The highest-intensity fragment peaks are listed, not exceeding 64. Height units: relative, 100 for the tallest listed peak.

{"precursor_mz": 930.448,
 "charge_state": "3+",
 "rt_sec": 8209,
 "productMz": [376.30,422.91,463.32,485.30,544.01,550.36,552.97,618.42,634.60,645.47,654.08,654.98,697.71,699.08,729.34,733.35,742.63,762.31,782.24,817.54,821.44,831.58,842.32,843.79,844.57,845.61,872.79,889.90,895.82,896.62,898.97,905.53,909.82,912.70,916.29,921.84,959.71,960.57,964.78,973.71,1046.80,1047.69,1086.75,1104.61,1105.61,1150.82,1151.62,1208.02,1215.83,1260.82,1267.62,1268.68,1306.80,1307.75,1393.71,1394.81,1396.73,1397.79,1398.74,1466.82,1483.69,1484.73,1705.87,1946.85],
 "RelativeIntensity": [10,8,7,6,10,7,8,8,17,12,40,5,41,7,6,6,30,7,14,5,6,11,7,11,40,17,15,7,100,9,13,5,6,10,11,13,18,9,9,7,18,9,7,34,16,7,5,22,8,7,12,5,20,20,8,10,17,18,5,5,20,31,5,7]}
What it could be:
  (tmt)-PM(ox)PMDTSVYESPYSDPEELK(tmt) - weak, 50%
  (tmt)-PMPM(ox)DTSVYESPYSDPEELK(tmt) - weak, 45%
Measured neutral mass: 2788.322 Da
Peak identities for the first candidate: y1 376.30, y3 618.42, y5 844.57, y5++ 422.91, y6 959.71, y7 1046.80, y9 1306.80, y9++ 654.08, y10 1393.71, y10++ 697.71, y12++ 843.79, b5 817.54, b8 1104.61, b8++ 552.97, b9 1267.62, b9++ 634.60, b10 1396.73, b10++ 699.08, b11 1483.69, b11++ 742.63, b13++ 872.79, b14++ 916.29, b15++ 973.71, b17++ 1086.75, b19++ 1208.02, b11-H2O++ 733.35, b12-H2O++ 782.24, b15-H2O++ 964.78, y5 isotope 845.61, y6 isotope 960.57, y7 isotope 1047.69, b8 isotope 1105.61, b9 isotope 1268.68, y9 isotope 1307.75, b10 isotope 1397.79

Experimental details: Origin (species): Homo sapiens. Digestion: trypsin. Fragment spectra were generated by CID and measured on Orbitrap Fusion Lumos. Expect fragment mass errors of up to 0.5 m/z.